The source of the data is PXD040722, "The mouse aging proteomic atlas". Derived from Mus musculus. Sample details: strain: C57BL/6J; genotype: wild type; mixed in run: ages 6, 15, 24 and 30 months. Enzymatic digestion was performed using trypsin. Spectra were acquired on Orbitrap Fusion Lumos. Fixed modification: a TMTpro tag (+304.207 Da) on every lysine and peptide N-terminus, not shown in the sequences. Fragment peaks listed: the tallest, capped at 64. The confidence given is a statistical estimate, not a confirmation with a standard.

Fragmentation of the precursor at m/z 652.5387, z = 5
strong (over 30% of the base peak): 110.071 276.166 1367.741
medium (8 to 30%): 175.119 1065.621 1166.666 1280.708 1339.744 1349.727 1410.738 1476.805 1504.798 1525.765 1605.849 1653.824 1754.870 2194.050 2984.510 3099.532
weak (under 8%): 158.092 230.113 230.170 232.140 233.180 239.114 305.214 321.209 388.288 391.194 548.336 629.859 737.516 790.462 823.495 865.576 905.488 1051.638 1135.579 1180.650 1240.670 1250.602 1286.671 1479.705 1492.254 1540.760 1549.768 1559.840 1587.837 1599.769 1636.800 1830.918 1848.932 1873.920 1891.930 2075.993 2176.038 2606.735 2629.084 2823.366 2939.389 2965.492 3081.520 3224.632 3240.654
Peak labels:
* 175.119 = y_1
* 276.166 = y_2
* 391.194 = y_3
* 823.495 = y_4
* 1065.621 = y_6
* 1180.650 = y_7
* 1410.738 = y_9
* 1525.765 = y_10
* 1653.824 = y_11
* 1754.870 = y_12
* 1891.930 = y_13
* 737.516 = b_1
* 865.576 = b_2
* 1051.638 = b_4
* 1166.666 = b_5
* 1280.708 = b_6
* 1367.741 = b_7
* 1504.798 = b_8
* 1605.849 = b_9
* 1848.932 = b_11
* 2194.050 = b_14
* 1492.254 = b_18 2+
* 158.092 = y_1-NH3
* 1636.800 = y_11-NH3
* 1873.920 = y_13-H2O
* 2075.993 = y_15-NH3
* 1349.727 = b_7-H2O
* 1587.837 = b_9-H2O
* 1830.918 = b_11-H2O
* 2176.038 = b_14-H2O
* 2965.492 = b_18-H2O
* 1339.744 = a_7
* 1476.805 = a_8
* 230.113 = internal TQ
* 239.114 = internal HT
* 548.336 = internal KD
* 790.462 = internal DLEK
* 110.071 = imm. H
* 305.214 = cleaved tag
Interpretation: KQGEDNSHTQDTEDLEKDTR
Probability correct: 99%
Modifications: only the fixed ones; Formula: C116[13C]21H223N33[15N]6O51; Calculated mass: 3257.6582 Da; Precursor error: -0.3 ppm; Matched intensity: 78%; Bonds covered: 16 of 19; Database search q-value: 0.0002; Residues whose order the peaks leave open: G3-E4, T12-E13, L15-E16